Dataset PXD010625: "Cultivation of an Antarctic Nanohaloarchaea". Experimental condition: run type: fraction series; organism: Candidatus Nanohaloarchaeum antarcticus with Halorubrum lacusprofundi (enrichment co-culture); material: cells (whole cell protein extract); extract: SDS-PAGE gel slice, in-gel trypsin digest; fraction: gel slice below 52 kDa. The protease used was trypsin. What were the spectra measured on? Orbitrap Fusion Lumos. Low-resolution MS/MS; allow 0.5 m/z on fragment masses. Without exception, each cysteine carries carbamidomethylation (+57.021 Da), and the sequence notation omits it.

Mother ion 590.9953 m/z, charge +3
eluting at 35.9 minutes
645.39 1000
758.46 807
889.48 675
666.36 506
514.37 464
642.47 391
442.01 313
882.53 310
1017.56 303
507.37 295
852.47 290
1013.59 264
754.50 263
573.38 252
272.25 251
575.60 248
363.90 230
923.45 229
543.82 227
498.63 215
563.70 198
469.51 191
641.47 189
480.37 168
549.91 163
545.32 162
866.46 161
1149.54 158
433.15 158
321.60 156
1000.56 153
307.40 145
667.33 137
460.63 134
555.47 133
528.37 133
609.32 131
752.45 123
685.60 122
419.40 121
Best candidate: KRNEILQMLMLEPR
Probability: 99%
Could also be: none found
Mods: none
Molecular formula: C76H135N23O21S2
Monoisotopic mass: 1769.9644 Da
Precursor error: -0.2 ppm
Intensity explained: 51%
Bonds covered: 8 of 13
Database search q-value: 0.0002
Observed mass: 1769.964 Da
Order taken from the database: K1-E4, L11-E12, P13-R14
Labelled peaks: 645.39 y5, 758.46 y6, 889.48 y7, 514.37 y4, 442.01 b7^2, 882.53 b7, 1017.56 y8, 507.37 b8^2, 1013.59 b8, 754.50 b6, 272.25 y2, 641.47 b5, 1000.56 y8-NH3, 528.37 b4